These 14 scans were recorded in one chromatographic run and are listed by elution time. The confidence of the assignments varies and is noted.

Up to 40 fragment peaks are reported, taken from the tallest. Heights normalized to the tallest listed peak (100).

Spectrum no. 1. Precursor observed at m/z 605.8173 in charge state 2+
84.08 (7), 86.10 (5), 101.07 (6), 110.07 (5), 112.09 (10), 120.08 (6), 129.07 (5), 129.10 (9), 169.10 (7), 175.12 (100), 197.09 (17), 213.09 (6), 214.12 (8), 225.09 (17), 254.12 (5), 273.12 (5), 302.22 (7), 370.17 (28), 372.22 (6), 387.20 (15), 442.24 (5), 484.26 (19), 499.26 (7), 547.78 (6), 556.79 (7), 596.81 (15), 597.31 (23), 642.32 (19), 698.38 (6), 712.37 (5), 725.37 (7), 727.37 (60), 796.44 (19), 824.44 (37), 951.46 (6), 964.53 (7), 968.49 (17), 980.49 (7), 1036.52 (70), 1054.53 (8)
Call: VNNRPSGVPDR, 75%
Peak assignments: 175.12 (y_1), 1036.52 (b_10), 727.37 (y_7), 824.44 (b_8), 370.17 (y_3-NH3), 597.31 (precursor-NH3^2+), 796.44 (a_8), 484.26 (b_4), 197.09 (b_2-NH3), 387.20 (y_3), 596.81 (precursor-H2O^2+), 112.09 (imm(R-NH3)), 214.12 (b_2), 725.37 (b_7), 499.26 (y_9^2+), 980.49 (y_9-NH3), 547.78 (y_10-NH3^2+), 213.09 (internal-PD), 442.24 (y_8^2+), 273.12 (y_2-NH3)

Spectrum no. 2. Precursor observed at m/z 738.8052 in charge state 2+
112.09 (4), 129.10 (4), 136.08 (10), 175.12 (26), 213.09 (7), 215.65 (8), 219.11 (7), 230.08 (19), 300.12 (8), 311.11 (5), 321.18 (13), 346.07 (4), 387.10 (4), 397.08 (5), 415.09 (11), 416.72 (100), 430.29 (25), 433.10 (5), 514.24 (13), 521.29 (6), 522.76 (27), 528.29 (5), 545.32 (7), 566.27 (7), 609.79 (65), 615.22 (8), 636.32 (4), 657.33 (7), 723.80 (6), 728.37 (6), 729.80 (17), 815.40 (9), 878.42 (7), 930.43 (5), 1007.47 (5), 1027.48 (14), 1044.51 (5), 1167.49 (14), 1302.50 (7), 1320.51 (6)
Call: C[+39.9949]DSSPDSAEDVRR, 75%
Peak assignments: 416.72 (y_7^2+), 609.79 (y_11^2+), 522.76 (y_9^2+), 175.12 (y_1), 430.29 (y_3), 729.80 (precursor-H2O^2+), 1027.48 (y_9-NH3), 514.24 (y_9-NH3^2+), 415.09 (b_4-H2O), 815.40 (y_7-NH3), 615.22 (internal-PDSAED), 300.12 (internal-SPD), 566.27 (y_10^2+), 1302.50 (b_12), 213.09 (internal-PD), 657.33 (y_5-NH3), 545.32 (y_4), 728.37 (y_6-NH3), 930.43 (y_8-NH3), 528.29 (y_4-NH3), 1044.51 (y_9), 433.10 (b_4), 346.07 (b_3), 112.09 (imm(R-NH3))

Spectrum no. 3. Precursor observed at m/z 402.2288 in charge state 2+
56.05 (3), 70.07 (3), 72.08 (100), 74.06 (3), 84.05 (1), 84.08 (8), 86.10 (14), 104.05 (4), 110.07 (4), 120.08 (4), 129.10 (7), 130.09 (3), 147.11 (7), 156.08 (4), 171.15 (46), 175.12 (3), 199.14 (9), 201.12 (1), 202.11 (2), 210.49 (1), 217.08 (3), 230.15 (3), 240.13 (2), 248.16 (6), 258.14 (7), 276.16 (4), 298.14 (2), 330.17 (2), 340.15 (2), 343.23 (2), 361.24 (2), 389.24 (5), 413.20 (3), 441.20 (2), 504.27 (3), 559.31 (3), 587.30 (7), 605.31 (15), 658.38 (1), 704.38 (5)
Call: VVTDLT[+27.9949]K, 80% or VVT[+27.9949]DLTK, 5%
Peak assignments (first sequence): 72.08 (imm(V)), 171.15 (a_2), 605.31 (y_5), 86.10 (imm(L/I)), 199.14 (b_2), 84.08 (imm(K-NH3)), 129.10 (y_1-H2O), 587.30 (y_5-H2O), 147.11 (y_1), 258.14 (y_2-H2O), 389.24 (y_3), 704.38 (y_6), 276.16 (y_2), 130.09 (y_1-NH3), 217.08 (internal-TD), 504.27 (y_4), 74.06 (imm(T)), 330.17 (internal-TDL), 201.12 (internal-VT)

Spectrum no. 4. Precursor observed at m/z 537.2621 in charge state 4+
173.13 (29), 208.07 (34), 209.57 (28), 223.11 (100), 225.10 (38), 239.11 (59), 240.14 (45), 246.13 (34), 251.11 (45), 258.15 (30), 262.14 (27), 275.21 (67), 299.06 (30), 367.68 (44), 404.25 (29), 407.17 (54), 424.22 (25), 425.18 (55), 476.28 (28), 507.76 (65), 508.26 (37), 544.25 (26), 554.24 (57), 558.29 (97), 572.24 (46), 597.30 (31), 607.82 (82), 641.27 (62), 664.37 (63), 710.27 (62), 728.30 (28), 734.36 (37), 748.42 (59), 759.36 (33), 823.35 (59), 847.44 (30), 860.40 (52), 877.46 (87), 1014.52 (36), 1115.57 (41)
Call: [+26.0157]-SHSSFSC[+57.0215]LVTHEGSTVEKK, 30%
Peak assignments: 558.29 (y_10^2+), 877.46 (y_8), 607.82 (y_11^2+), 275.21 (y_2), 507.76 (y_9^2+), 664.37 (y_12^2+), 641.27 (b_6-H2O), 239.11 (internal-TH), 748.42 (y_7), 554.24 (b_5-H2O), 425.18 (b_4), 407.17 (b_4-H2O), 572.24 (b_5), 240.14 (internal-EK-H2O), 1115.57 (y_10), 225.10 (internal-HS), 1014.52 (y_9), 258.15 (internal-EK), 404.25 (y_3), 544.25 (a_5)

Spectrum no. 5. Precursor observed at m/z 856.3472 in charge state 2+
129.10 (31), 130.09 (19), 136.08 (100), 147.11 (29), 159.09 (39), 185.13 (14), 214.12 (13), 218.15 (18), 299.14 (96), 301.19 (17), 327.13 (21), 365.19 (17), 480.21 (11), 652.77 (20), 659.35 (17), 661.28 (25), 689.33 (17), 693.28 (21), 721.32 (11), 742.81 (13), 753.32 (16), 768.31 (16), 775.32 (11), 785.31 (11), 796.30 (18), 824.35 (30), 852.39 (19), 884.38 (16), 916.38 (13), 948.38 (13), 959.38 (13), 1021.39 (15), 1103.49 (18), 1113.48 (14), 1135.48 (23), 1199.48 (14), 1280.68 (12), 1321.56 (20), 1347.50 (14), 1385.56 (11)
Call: YYWGGHYSW[+31.9898]DM[+15.9949]AK, 40% or YYW[+31.9898]GGHYSWDM[+15.9949]AK, 5%
Peak assignments (first sequence): 136.08 (imm(Y)), 299.14 (a_2), 159.09 (imm(W)), 129.10 (y_1-H2O), 824.35 (precursor-CH4SO^2+), 147.11 (y_1), 661.28 (y_11-CH4SO^2+), 1135.48 (y_10-CH4SO), 327.13 (b_2), 693.28 (y_11^2+), 1321.56 (y_11-CH4SO), 130.09 (y_1-NH3), 218.15 (y_2), 365.19 (y_3), 301.19 (y_3-CH4SO), 884.38 (y_7-CH4SO), 1347.50 (b_10), 1199.48 (y_10), 948.38 (y_7), 785.31 (y_6), 1385.56 (y_11), 721.32 (y_6-CH4SO), 480.21 (y_4)

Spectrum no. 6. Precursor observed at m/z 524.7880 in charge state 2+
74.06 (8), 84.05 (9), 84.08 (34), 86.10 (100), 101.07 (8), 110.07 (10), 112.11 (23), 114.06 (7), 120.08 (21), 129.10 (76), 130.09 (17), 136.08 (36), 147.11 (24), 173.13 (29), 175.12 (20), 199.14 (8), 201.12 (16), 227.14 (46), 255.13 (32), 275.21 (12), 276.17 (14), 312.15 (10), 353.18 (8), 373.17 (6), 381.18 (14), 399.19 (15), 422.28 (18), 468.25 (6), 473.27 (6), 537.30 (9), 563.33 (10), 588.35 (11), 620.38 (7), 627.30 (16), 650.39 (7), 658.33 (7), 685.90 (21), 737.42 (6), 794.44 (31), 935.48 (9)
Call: none found

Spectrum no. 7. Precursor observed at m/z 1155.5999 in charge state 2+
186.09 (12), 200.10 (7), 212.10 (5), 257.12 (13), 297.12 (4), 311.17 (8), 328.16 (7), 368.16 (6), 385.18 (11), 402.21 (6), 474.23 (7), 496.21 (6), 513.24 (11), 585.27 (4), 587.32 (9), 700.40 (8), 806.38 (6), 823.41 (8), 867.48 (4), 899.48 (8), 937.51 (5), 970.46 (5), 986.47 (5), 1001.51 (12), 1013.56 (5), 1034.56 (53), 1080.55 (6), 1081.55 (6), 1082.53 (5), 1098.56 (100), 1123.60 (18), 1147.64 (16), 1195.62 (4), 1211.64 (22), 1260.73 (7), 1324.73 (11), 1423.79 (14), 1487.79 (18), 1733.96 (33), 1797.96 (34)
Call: unassigned

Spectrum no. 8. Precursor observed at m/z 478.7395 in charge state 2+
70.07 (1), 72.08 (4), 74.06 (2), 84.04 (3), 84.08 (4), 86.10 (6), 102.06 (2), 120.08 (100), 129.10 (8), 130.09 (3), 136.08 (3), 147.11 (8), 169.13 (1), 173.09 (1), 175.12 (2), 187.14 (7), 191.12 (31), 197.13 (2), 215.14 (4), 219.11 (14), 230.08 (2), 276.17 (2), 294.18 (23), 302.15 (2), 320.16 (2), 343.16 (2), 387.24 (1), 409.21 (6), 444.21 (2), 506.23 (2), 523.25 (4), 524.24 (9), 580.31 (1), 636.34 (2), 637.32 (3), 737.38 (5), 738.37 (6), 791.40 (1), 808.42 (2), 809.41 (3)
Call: FATLN[+0.9840]DFK, 95%
Stretches of unproven order: none
Peak assignments: 120.08 (imm(F)), 191.12 (a_2), 294.18 (y_2), 219.11 (b_2), 524.24 (y_4), 147.11 (y_1), 129.10 (y_1-H2O), 187.14 (internal-TL-CO), 409.21 (y_3), 86.10 (imm(L/I)), 738.37 (y_6), 84.08 (imm(K-NH3)), 215.14 (internal-TL), 637.32 (y_5), 130.09 (y_1-NH3), 809.41 (y_7), 197.13 (internal-TL-H2O), 276.17 (y_2-H2O), 320.16 (b_3), 74.06 (imm(T)), 302.15 (b_3-H2O), 506.23 (y_4-H2O), 173.09 (internal-AT), 791.40 (y_7-H2O)

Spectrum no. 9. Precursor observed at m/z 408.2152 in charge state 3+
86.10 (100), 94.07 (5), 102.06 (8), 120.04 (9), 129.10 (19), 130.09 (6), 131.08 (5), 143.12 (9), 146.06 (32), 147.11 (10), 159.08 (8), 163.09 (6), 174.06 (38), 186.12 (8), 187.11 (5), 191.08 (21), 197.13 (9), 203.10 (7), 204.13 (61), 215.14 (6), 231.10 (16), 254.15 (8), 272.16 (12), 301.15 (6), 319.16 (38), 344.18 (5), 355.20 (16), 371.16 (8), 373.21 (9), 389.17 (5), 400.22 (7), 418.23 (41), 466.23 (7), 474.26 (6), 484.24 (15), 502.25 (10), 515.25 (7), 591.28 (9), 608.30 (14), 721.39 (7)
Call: TGITELW[+3.9949]VDGK, 90%
Stretches of unproven order: T1-G2
Peak assignments: 86.10 (imm(L/I)), 204.13 (y_2), 418.23 (y_4), 319.16 (y_3), 129.10 (y_1-H2O), 355.20 (b_4-H2O), 231.10 (internal-TE), 484.24 (b_5-H2O), 608.30 (y_5), 272.16 (b_3), 502.25 (b_5), 147.11 (y_1), 591.28 (y_5-NH3), 373.21 (b_4), 197.13 (internal-IT-H2O), 102.06 (imm(E)), 186.12 (y_2-H2O), 159.08 (b_2), 254.15 (b_3-H2O), 400.22 (y_4-H2O), 721.39 (y_6), 203.10 (internal-TE-CO), 301.15 (y_3-H2O), 215.14 (internal-IT), 474.26 (a_5), 130.09 (y_1-NH3), 344.18 (internal-ITE), 131.08 (a_2), 187.11 (y_2-NH3)

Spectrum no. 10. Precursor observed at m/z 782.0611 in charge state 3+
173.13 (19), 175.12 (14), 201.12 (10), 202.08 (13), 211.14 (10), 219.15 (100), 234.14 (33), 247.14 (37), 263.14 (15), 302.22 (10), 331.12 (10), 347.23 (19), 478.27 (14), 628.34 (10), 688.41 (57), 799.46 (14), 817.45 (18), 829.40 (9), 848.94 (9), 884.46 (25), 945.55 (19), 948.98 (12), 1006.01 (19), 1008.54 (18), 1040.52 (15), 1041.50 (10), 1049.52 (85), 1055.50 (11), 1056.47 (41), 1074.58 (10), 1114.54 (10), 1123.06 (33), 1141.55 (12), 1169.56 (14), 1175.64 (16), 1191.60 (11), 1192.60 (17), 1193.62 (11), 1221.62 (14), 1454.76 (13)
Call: not identified

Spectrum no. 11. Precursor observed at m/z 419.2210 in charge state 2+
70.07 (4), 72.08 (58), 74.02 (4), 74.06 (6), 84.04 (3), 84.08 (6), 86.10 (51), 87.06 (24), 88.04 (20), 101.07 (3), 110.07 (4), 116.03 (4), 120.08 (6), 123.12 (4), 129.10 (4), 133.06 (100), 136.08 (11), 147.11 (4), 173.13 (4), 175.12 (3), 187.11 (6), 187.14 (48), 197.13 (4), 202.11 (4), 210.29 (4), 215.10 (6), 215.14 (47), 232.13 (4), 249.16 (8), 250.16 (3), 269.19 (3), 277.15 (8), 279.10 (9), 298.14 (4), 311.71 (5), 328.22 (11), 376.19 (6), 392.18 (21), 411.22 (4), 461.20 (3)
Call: TLIYDVN, 80%
Peak assignments: 133.06 (y_1), 72.08 (imm(V)), 86.10 (imm(L/I)), 187.14 (a_2), 215.14 (b_2), 87.06 (imm(N)), 392.18 (internal-IYD), 88.04 (imm(D)), 328.22 (b_3), 136.08 (imm(Y)), 279.10 (internal-YD), 249.16 (internal-IY-CO), 277.15 (internal-IY), 74.06 (a_1), 215.10 (y_2-NH3), 116.03 (y_1-NH3), 232.13 (y_2), 197.13 (b_2-H2O)

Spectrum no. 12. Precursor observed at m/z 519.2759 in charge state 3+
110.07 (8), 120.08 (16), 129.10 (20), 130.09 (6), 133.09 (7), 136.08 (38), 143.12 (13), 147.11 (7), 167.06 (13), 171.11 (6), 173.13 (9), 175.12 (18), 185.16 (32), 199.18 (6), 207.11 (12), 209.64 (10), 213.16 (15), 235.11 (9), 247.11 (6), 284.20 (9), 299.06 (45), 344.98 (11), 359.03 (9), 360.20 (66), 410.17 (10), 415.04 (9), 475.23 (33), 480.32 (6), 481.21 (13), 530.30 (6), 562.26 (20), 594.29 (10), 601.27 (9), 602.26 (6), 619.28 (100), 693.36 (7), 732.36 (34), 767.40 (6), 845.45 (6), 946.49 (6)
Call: LVAYYTLIGSN[+0.9840]GQR, 99%
Stretches of unproven order: L1-V2, G12-Q13
Peak assignments: 619.28 (y_6), 360.20 (y_3), 136.08 (imm(Y)), 732.36 (y_7), 475.23 (y_4), 185.16 (a_2), 562.26 (y_5), 175.12 (y_1), 213.16 (b_2), 143.12 (internal-VA-CO), 207.11 (internal-AY-CO), 601.27 (y_6-H2O), 284.20 (b_3), 235.11 (internal-AY), 693.36 (b_6-H2O), 845.45 (y_8), 602.26 (y_6-NH3), 171.11 (internal-VA), 946.49 (y_9)

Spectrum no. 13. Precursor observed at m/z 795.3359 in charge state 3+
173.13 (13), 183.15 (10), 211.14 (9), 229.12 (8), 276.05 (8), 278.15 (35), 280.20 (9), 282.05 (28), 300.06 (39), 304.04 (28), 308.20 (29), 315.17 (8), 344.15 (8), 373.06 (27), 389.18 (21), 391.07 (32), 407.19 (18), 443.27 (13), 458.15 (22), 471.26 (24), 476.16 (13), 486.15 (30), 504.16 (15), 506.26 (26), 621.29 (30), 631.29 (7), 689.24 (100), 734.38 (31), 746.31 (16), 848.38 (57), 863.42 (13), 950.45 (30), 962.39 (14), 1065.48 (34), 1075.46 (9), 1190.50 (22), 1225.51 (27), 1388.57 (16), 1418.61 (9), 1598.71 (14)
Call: C[+39.9949]C[+57.0215]SINAPPLYC[+57.0215]DSEIDVEMK, 90%
Stretches of unproven order: C1-C2, N5-A6, P8-L9, M19-K20
Peak assignments: 689.24 (b_6), 848.38 (y_14^2+), 278.15 (y_2), 1065.48 (y_9), 391.07 (b_3), 734.38 (y_6), 621.29 (y_5), 486.15 (b_4-H2O), 950.45 (y_8), 308.20 (internal-PPL), 304.04 (b_2), 1225.51 (y_10), 373.06 (b_3-H2O), 506.26 (y_4), 471.26 (internal-PPLY), 389.18 (y_3-H2O), 407.19 (y_3), 746.31 (internal-PPLYC[+57.0215]D), 1388.57 (y_11), 504.16 (b_4), 1598.71 (y_13), 476.16 (a_4), 863.42 (y_7), 183.15 (internal-PL-CO), 211.14 (internal-PL), 229.12 (internal-ID), 315.17 (internal-SIN), 276.05 (a_2), 344.15 (internal-DVE), 631.29 (internal-PPLYC[+57.0215])

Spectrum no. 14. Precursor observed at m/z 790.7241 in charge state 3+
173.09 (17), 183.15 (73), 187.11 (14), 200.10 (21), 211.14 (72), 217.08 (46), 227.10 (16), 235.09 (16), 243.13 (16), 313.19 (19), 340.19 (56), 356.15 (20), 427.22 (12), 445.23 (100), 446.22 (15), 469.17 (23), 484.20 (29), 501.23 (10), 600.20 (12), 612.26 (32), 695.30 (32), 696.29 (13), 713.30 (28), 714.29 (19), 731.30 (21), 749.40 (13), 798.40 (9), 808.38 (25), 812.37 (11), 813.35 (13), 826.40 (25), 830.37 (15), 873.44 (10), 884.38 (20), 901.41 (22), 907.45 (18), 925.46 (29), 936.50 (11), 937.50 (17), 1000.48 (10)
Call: ENQDMLVAVPEEQQTLVPLES selected as M+1, 90%
Stretches of unproven order: E1-L6, P10-V17, P18-L19, E20-S21
Peak assignments: 445.23 (y_4), 340.19 (internal-PLE), 217.08 (y_2-H2O), 612.26 (internal-PEEQQ), 484.20 (internal-PEEQ), 469.17 (b_4-H2O), 901.41 (b_8), 731.30 (b_6), 356.15 (internal-PEE), 884.38 (b_8-NH3), 235.09 (y_2), 830.37 (b_7), 427.22 (y_4-H2O), 1000.48 (b_9)

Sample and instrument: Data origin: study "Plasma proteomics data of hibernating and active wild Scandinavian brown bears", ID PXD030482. Origin (species): Ursus arctos arctos. Sample conditions: material: blood plasma (EDTA); extract: 50K MWCO filter permeate. Cleaved with trypsin. Fragmentation: HCD; instrument: Q Exactive HF.